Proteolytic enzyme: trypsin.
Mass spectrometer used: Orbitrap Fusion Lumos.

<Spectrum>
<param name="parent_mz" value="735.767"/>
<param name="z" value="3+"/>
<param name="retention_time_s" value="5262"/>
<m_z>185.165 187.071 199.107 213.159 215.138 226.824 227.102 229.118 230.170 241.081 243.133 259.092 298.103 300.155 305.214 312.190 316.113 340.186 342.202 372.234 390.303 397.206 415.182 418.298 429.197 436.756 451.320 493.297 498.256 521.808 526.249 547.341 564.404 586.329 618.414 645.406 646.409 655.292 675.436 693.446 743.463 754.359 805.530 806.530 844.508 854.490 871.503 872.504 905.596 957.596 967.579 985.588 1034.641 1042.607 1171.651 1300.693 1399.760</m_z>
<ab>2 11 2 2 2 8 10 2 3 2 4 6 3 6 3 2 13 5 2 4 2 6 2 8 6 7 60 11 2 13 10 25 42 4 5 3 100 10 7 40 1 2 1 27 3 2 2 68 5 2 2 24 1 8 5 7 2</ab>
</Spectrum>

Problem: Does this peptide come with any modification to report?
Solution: Yes, modified as follows: a TMTpro tag on the N-terminus and a TMTpro tag on K14.

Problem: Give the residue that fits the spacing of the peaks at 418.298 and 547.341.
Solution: Spacing 129.043 -> glutamate (E), residue mass 129.043.

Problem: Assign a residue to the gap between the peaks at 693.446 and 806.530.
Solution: Gap 113.084: leucine or isoleucine (L/I), residue mass 113.084.

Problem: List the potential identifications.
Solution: [TMTpro]-IEVPEIGEEVIEIK[TMTpro] [99%]

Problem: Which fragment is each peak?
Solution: internal-VI-CO = 185.165, internal-GE = 187.071, internal-PE-CO = 199.107, internal-VI = 213.159, internal-EI-CO = 215.138, internal-PE = 227.102, internal-EV = 229.118, internal-EE-H2O = 241.081, internal-EI = 243.133, internal-EE = 259.092, internal-GEE-H2O = 298.103, internal-EIG = 300.155, cleaved tag = 305.214, internal-GEE = 316.113, internal-PEI = 340.186, internal-EVI = 342.202, a1 = 390.303, internal-PEIG = 397.206, internal-GEEV = 415.182, b1 = 418.298, internal-EIGE = 429.197, y1 = 451.320, internal-PEIGE = 526.249, b2 = 547.341, y2 = 564.404, a3 = 618.414, b3 = 646.409, internal-PEIGEE = 655.292, y3-H2O = 675.436, y3 = 693.446, b4 = 743.463, y4 = 806.530, a5 = 844.508, b5-H2O = 854.490, b5 = 872.504, y5 = 905.596, a6 = 957.596, b6-H2O = 967.579, b6 = 985.588, y6 = 1034.641, b7 = 1042.607, b8 = 1171.651, b9 = 1300.693, b10 = 1399.760

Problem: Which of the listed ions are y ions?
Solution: y1, y2, y3, y4, y5 and y6.

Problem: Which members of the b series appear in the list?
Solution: b1, b2, b3, b4, b5, b6, b7, b8, b9 and b10.